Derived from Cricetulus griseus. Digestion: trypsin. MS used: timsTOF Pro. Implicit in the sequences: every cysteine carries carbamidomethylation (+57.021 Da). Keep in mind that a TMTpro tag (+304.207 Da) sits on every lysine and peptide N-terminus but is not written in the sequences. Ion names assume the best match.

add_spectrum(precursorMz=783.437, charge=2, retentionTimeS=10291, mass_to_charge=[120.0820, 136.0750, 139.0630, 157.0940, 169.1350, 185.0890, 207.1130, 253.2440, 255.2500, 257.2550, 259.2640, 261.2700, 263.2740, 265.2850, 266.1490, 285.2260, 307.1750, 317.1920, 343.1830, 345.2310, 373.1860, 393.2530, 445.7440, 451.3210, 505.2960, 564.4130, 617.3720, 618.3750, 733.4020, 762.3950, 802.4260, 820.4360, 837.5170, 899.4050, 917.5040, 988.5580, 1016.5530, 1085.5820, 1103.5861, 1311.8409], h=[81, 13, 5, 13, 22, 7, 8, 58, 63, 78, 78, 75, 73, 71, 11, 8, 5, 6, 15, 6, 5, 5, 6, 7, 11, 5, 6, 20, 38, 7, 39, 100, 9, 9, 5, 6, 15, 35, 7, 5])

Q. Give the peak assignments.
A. b2 +EA at 505.2960 | b3 +I at 618.3750 | b4 +D at 733.4020 | b5 +S at 820.4360 | b7 +PV at 1016.5530 | b8 +S at 1103.5861 | b5-H2O at 802.4260 | b8-H2O at 1085.5820 | a7 at 988.5580 | imm(F) at 120.0820

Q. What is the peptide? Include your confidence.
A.
1. EAIDSPVSFLAL: 0.99